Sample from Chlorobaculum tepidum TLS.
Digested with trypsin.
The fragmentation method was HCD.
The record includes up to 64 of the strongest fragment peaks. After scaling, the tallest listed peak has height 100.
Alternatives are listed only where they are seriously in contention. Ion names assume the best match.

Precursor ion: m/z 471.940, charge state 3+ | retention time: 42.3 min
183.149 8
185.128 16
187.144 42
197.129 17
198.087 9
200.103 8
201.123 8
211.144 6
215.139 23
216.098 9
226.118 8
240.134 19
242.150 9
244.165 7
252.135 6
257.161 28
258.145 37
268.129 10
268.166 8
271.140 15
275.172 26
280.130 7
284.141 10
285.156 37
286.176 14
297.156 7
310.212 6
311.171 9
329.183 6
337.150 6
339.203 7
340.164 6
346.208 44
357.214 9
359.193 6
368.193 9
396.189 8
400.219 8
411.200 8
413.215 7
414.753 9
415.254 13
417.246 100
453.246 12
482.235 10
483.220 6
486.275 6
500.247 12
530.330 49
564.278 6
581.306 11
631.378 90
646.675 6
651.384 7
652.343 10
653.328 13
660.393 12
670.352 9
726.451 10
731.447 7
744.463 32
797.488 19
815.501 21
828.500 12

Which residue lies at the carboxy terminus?
Lysine, i.e. K.

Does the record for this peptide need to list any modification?
No, none.

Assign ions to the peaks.
185.128 [AL internal], 187.144 [LT-CO internal], 197.129 [LT-H2O internal], 198.087 [QS-H2O internal], 200.103 [AQ internal], 215.139 [LT internal], 216.098 [QS internal], 242.150 [LQ internal], 257.161 [a3], 258.145 [y2-NH3], 268.129 [b3-NH3], 268.166 [ALT-H2O internal], 271.140 [AAQ internal], 275.172 [y2], 285.156 [b3], 286.176 [ALT internal], 329.183 [y3-NH3], 346.208 [y3], 357.214 [TIAA internal], 396.189 [b4-NH3], 400.219 [y4-NH3], 413.215 [b4], 417.246 [y4], 482.235 [b5-H2O], 483.220 [b5-NH3], 500.247 [b5], 530.330 [y5], 581.306 [b6-H2O], 631.378 [y6], 652.343 [b7-H2O], 653.328 [b7-NH3], 670.352 [b7], 726.451 [y7-H2O], 744.463 [y7], 797.488 [y8-H2O], 815.501 [y8]

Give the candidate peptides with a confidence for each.
- NGLQSVALTIAAQK (99%)

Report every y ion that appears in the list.
y2, y3, y4, y5, y6, y7 and y8.

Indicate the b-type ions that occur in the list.
b3, b4, b5 and b7.

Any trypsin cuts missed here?
None were missed.

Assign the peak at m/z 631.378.
You are looking at y6 at m/z 631.378, which corresponds to the last 6 residues (TIAAQK), charge 1+.